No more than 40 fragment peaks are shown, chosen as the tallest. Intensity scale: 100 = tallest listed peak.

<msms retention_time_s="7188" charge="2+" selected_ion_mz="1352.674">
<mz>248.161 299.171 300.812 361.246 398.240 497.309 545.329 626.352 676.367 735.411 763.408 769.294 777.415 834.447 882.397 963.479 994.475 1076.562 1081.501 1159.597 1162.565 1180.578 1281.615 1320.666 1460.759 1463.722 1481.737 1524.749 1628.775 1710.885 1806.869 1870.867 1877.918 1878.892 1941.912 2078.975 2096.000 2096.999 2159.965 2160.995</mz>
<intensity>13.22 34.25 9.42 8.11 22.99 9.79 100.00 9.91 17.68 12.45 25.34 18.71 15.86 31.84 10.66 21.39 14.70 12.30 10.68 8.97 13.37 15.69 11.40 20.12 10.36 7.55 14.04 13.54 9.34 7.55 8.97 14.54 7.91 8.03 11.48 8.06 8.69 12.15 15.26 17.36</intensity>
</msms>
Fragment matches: y2 = 248.16; y3 = 361.25; y5 = 545.33; y6 = 676.37; y7 = 777.42; y9 = 963.48; y10 = 1076.56; y14 = 1524.75; y16 = 1710.89; y17 = 1870.87; y18 = 1941.91; y19 = 2078.98; b3 = 299.17; b4 = 398.24; b5 = 497.31; b6 = 626.35; b7 = 763.41; b8 = 834.45; b9 = 994.48; b10 = 1081.50; b11 = 1180.58; b12 = 1281.62; b14 = 1481.74; b15 = 1628.78; y11-CH4SO = 1159.60; y14-CH4SO = 1460.76; b11-H2O = 1162.57; b14-H2O = 1463.72; b20-CH4SO = 2096.00; a7 = 735.41; prec-CH4SO(2+) = 1320.67; b20-CH4SO isotope = 2097.00
Match: GLQVVEHAC(+57.02)SVTSLM(+15.99)LGETMPSITK
P(correct): 0.99
Other contenders: nothing close
Modified residues: carbamidomethylation on C9 and oxidation on M15 | Theoretical neutral mass: 2703.3282 Da | Matched intensity: 85% | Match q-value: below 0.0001 | Source protein: Methylmalonate-semialdehyde/malonate-semialdehyde dehydrogenase [acylating], mitochondrial (Aldh6a1, Q02253) | Location: 141-165 | Taxon: Rattus norvegicus

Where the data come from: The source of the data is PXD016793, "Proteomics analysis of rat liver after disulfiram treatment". Sampled organism(s): Rattus norvegicus. Experimental condition: strain: Sprague-Dawley; material: liver; treatment: disulfiram; dose: 100 mg/kg body weight; medium: standard diet; time: 12 weeks. The proteins had been digested by trypsin. Tandem mass spectra were obtained on Q Exactive by means of HCD fragmentation.